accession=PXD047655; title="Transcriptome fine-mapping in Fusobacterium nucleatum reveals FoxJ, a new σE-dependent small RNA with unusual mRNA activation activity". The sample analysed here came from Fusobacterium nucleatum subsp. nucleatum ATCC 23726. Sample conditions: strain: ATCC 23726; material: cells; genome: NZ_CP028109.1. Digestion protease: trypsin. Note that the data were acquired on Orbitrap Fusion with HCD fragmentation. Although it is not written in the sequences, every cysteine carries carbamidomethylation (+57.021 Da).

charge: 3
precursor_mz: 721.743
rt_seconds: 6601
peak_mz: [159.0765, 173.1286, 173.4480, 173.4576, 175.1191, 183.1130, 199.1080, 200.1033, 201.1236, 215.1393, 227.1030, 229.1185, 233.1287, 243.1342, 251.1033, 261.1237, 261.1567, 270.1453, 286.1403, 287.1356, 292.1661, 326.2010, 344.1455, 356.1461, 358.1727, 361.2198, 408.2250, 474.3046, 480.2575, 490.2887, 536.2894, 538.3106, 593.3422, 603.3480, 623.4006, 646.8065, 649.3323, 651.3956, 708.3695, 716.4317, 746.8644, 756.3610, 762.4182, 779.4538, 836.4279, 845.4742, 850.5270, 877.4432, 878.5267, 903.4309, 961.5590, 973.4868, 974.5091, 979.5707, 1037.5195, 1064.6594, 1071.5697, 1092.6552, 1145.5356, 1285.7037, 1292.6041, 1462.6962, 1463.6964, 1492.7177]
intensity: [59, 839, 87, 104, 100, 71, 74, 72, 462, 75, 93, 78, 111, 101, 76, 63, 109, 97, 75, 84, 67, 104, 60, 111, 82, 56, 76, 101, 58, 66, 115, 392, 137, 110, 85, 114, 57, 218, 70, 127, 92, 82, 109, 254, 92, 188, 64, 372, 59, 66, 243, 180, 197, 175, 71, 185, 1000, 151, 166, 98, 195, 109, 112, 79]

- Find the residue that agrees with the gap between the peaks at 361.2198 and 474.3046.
  The match is leucine or isoleucine (L/I): gap 113.0848, residue mass 113.0841.

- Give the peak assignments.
  175.1191 y1
361.2198 y3
474.3046 y4
603.3480 y5
716.4317 y6
845.4742 y7
974.5091 y8
1071.5697 y9
536.2894 y9^2+
1285.7037 y11
538.3106 b5
651.3956 b6
326.2010 b6^2+
779.4538 b7
878.5267 b8
979.5707 b9
490.2887 b9^2+
1092.6552 b10
961.5590 b9-18
623.4006 a6
850.5270 a8
1064.6594 a10
199.1080 internal PE-28
215.1393 internal TL
227.1030 internal PE
243.1342 internal EI
356.1461 internal PEE

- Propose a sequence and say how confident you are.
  {"RGPLNIQVTLPEEIEISVR": 0.99}
Probable co-eluting peptide: SLSAQALSIFGDHQDIYAAR, charge 3, m/z 721.70; its peaks: b2 201.1236, y4 480.2575, y5 593.3422, y6 708.3695, y7 836.4279, y8 973.4868, y10 1145.5356, y11 1292.6041, y13 1492.7177